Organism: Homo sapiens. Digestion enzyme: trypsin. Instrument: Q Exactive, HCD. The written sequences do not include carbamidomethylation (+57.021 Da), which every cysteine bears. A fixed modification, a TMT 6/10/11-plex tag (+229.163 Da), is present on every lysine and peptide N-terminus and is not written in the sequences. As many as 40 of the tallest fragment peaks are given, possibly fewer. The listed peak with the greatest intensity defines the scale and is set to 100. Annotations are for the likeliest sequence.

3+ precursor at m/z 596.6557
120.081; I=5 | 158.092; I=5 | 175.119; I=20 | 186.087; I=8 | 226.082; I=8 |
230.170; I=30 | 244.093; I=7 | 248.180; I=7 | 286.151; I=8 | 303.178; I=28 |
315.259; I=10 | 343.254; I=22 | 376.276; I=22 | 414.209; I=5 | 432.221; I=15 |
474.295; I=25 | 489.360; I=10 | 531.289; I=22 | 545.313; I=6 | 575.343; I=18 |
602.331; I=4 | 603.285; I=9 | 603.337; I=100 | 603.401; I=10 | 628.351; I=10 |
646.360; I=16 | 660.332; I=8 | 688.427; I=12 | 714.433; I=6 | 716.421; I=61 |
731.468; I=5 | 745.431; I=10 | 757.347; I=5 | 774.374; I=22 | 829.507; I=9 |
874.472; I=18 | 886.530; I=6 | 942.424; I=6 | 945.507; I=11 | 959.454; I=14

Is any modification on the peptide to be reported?
None.

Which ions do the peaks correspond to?
603.337 b3, 716.421 b4, 230.170 intact tag, 303.178 y2, 474.295 b2, 531.289 y4, 774.374 y6, 343.254 b1, 175.119 y1, 575.343 a3, 432.221 y3, 959.454 y8, 688.427 a4, 315.259 a1, 829.507 b5, 226.082 int. NE-H2O, 186.087 int. GQ, 660.332 y5, 286.151 y2-NH3, 244.093 int. NE, 886.530 b6, 942.424 y8-NH3, 414.209 y3-H2O, 757.347 y6-NH3, 158.092 y1-NH3

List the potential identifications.
IMELLGQNEVEQR (confidence 99%)

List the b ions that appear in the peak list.
b1, b2, b3, b4, b5 and b6.

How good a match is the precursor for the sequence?
The deviation from the calculated m/z of 596.6556 is +0.1 ppm.

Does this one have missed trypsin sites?
Zero missed sites.